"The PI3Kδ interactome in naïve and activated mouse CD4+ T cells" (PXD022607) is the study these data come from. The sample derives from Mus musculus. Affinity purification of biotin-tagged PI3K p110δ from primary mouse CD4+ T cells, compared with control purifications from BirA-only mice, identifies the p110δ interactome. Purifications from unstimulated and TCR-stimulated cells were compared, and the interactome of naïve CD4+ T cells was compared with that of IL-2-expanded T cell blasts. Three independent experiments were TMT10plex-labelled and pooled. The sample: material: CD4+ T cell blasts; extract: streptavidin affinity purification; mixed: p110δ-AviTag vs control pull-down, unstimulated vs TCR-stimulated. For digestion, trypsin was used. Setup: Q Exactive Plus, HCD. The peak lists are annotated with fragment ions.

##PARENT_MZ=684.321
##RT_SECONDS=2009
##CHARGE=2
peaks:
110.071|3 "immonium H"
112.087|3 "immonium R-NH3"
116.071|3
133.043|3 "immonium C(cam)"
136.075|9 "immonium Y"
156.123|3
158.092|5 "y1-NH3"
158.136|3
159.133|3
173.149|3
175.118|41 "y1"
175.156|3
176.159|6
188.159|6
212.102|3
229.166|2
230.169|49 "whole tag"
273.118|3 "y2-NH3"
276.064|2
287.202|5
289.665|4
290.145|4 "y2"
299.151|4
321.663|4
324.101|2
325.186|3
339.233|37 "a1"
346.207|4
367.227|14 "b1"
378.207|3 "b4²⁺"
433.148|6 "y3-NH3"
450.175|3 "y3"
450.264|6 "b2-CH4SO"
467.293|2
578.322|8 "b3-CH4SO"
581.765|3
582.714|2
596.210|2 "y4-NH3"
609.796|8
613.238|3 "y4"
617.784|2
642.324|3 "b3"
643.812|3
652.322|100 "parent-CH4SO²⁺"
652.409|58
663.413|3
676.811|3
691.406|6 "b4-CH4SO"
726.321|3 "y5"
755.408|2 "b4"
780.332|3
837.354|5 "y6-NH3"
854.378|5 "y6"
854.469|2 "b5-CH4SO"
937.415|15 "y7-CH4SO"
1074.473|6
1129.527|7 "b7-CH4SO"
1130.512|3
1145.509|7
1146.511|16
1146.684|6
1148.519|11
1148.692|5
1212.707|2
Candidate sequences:
* [TMT6plex]-HM[Oxidation]QLYC[Carbamidomethyl]DR (0.99)
Mods: a TMT 6/10/11-plex tag on the N-terminus, oxidation on M2 and carbamidomethylation on C6; Calculated mass: 1366.6325 Da; Share of listed intensity explained: 63%; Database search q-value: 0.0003; Source protein: DNA replication licensing factor MCM5 (Mcm5, P49718); Protein positions: 244-251; Stretches of unproven order: none